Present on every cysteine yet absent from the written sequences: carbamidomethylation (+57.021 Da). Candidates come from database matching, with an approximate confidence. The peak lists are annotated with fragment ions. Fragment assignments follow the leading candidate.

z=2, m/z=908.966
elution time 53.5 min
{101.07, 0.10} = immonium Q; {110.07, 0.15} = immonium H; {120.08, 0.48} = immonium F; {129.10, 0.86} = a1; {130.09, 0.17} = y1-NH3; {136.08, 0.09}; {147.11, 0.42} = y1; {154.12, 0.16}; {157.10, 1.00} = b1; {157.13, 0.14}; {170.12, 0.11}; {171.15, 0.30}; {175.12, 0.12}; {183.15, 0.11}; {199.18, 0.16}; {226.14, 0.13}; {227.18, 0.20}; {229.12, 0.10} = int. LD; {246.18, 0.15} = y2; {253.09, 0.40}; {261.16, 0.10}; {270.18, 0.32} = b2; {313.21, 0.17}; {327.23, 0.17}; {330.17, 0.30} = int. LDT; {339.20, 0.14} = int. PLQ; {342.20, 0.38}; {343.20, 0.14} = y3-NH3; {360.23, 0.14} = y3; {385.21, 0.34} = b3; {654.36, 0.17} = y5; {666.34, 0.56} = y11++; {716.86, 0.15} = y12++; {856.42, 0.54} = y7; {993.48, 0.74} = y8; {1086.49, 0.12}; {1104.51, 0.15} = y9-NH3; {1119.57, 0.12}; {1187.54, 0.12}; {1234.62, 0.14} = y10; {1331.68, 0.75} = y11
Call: [Carbamyl]-ILDTPLQHSDFFNVK (prob. 0.90)
Calculated monoisotopic mass: 1815.9155 Da
Explained intensity: 72%
Bond coverage: 11 of 14
Species: Mus musculus
Order not fixed by the main ion series: L6-Q7, S9-D10

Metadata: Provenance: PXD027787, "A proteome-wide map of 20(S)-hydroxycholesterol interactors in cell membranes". The analysed material came from Mus musculus. Sample details: strain: NIH3T3; material: cell lysate; extract: biotinylated 20(S)-hydroxycholesterol probe pulldown. Enzymatic digestion was performed using trypsin. Fragment ions were generated by HCD.